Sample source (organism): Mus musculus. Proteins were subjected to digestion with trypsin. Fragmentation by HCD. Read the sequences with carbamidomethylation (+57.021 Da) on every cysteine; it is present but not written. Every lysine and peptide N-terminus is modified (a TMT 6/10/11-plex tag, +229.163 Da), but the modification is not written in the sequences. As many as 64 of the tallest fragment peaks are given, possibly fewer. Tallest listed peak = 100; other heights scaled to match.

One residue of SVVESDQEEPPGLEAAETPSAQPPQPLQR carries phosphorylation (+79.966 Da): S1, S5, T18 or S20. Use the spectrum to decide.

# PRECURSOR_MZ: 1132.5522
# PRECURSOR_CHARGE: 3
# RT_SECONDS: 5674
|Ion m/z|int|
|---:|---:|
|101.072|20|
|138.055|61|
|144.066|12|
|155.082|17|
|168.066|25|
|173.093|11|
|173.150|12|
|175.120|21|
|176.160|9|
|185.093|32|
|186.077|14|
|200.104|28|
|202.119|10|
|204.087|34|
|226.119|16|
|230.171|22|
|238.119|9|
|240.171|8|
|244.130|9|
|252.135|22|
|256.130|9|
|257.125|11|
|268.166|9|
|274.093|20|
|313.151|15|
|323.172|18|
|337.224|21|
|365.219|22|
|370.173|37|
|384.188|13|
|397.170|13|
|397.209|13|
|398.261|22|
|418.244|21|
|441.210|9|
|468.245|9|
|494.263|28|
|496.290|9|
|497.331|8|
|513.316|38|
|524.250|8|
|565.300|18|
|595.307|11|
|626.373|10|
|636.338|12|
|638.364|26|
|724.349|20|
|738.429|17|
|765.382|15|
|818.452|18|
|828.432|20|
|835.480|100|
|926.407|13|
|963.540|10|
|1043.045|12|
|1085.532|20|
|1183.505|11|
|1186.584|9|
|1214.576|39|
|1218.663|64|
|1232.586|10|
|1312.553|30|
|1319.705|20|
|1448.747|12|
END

A modification at S1 accounts for b1 at 397.170, b3 at 595.307 and b4 at 724.349, whereas one at S5 does not. Supporting ion data: b4 at 724.349, b9 at 1312.553 and y12 at 1319.705. Fit: S1, not T18. There is a fit between y11 at 1218.663, b9 at 1312.553 and y12 at 1319.705 and S1, and none between y11 at 1218.663, b9 at 1312.553 and y12 at 1319.705 and S20. The modification resides on S1; written in full, S(ph)VVESDQEEPPGLEAAETPSAQPPQPLQR.

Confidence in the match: 99%
Assignments: y1 = 175.120, y4 = 513.316, y6 = 738.429, y7 = 835.480, y7 2+ = 418.244, y8 = 963.540, y11 = 1218.663, y12 = 1319.705, y13 = 1448.747, b1 = 397.170, b3 = 595.307, b4 = 724.349, b6 = 926.407, b8 = 1183.505, b9 = 1312.553, y4-NH3 = 496.290, y7-NH3 = 818.452, b2-H3PO4 = 398.261, b3-H3PO4 = 497.331, b4-H3PO4 = 626.373, b6-H3PO4 = 828.432, b8-H3PO4 = 1085.532, b9-H3PO4 = 1214.576, a2 = 468.245, PG internal = 155.082, PS internal = 185.093, AQ internal = 200.104, QP internal = 226.119, PSA-H2O internal = 238.119, PPG internal = 252.135, PSA internal = 256.130, PGL internal = 268.166, QPP internal = 323.172, PPGL internal = 365.219, PSAQ internal = 384.188, PGLE internal = 397.209, PPGLE internal = 494.263, PPGLEA internal = 565.300, imm(Q) = 101.072, tag ion = 230.171